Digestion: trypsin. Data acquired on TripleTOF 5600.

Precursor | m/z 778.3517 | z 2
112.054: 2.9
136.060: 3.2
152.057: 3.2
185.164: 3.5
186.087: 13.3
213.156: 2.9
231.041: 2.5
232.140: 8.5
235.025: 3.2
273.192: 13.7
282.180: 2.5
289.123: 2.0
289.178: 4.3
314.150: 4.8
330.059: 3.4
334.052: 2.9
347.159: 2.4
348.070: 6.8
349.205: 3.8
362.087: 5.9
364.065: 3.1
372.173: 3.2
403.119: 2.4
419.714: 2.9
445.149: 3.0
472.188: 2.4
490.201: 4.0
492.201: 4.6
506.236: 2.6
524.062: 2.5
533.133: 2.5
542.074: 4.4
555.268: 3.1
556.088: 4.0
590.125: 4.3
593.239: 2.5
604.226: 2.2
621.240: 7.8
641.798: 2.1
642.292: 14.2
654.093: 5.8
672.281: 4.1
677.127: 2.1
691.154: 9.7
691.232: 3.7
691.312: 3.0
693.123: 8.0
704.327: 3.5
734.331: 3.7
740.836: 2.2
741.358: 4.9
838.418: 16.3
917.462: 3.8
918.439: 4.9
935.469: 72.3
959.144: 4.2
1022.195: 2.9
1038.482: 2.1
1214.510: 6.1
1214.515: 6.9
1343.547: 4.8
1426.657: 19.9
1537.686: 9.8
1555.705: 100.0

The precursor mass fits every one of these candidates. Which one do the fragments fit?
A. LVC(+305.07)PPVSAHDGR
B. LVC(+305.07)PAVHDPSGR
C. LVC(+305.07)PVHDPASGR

A, sequence LVC(+305.07)PPVSAHDGR.

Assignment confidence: strong
Peak labels:
y(2): 232.140
y(5): 555.268
y(6): 642.292
y(7): 741.358
y(8): 838.418
y(8)++: 419.714
y(9): 935.469
y(10): 1343.547
y(10)++: 672.281
b(2): 213.156
b(3): 621.240
y(9)-H2O: 917.462
y(9)-NH3: 918.439
a(2): 185.164
a(3): 593.239
precursor: 1555.705